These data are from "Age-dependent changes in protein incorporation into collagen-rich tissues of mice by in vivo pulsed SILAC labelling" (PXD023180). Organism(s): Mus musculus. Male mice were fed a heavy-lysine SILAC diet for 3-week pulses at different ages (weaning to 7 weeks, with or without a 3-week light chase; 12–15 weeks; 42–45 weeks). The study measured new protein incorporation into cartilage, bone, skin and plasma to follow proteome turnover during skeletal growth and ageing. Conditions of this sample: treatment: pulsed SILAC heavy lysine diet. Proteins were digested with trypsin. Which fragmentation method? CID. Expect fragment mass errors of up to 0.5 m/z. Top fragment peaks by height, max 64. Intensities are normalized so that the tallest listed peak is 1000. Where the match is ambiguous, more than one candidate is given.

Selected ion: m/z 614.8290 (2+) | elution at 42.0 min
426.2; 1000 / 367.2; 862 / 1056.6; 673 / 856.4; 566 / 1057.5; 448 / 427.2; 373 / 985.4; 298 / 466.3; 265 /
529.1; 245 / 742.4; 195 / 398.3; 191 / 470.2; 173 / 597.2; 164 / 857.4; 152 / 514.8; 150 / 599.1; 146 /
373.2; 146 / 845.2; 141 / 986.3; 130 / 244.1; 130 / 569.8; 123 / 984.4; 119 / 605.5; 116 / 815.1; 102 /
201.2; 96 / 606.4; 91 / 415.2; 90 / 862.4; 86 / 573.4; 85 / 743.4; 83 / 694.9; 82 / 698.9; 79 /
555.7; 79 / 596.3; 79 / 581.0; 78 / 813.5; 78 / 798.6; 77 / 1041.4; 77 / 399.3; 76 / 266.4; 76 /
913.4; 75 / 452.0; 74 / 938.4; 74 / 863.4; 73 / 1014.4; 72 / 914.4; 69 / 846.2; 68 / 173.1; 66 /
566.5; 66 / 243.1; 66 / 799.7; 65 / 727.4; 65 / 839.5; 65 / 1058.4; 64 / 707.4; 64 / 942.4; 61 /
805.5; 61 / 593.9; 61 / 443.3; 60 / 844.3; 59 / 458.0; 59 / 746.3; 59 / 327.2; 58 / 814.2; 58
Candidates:
#1 TAAENEFVTLK(+6) | 99%
Elemental formula: C48[13C]6H87N13O19
Precursor mass error: -0.7 ppm
Bond coverage: 6 of 10
Residues whose order the peaks leave open: T1-A2, E6-F7, T9-K11
Fragment annotation:
426.2; 1000 = none / 367.2; 862 = y3 / 1056.6; 673 = y9 / 856.4; 566 = y7 / 1057.5; 448 = y9 isotope / 427.2; 373 = none / 985.4; 298 = y8 / 466.3; 265 = y4 /
529.1; 245 = y9^2 / 742.4; 195 = y6 / 398.3; 191 = none / 470.2; 173 = b5-NH3 / 597.2; 164 = none / 857.4; 152 = y7 isotope / 514.8; 150 = none / 599.1; 146 = b6-NH3 /
373.2; 146 = b4 / 845.2; 141 = none / 986.3; 130 = y8 isotope / 244.1; 130 = b3 / 569.8; 123 = none / 984.4; 119 = none / 605.5; 116 = none / 815.1; 102 = none /
201.2; 96 = none / 606.4; 91 = none / 415.2; 90 = none / 862.4; 86 = b8 / 573.4; 85 = none / 743.4; 83 = y6 isotope / 694.9; 82 = none / 698.9; 79 = none /
555.7; 79 = none / 596.3; 79 = y5-NH3 / 581.0; 78 = none / 813.5; 78 = none / 798.6; 77 = none / 1041.4; 77 = none / 399.3; 76 = none / 266.4; 76 = none /
913.4; 75 = none / 452.0; 74 = none / 938.4; 74 = none / 863.4; 73 = none / 1014.4; 72 = none / 914.4; 69 = none / 846.2; 68 = none / 173.1; 66 = b2 /
566.5; 66 = none / 243.1; 66 = none / 799.7; 65 = none / 727.4; 65 = none / 839.5; 65 = y7-NH3 / 1058.4; 64 = none / 707.4; 64 = none / 942.4; 61 = none /
805.5; 61 = none / 593.9; 61 = none / 443.3; 60 = none / 844.3; 59 = b8-H2O / 458.0; 59 = none / 746.3; 59 = b7-NH3 / 327.2; 58 = none / 814.2; 58 = none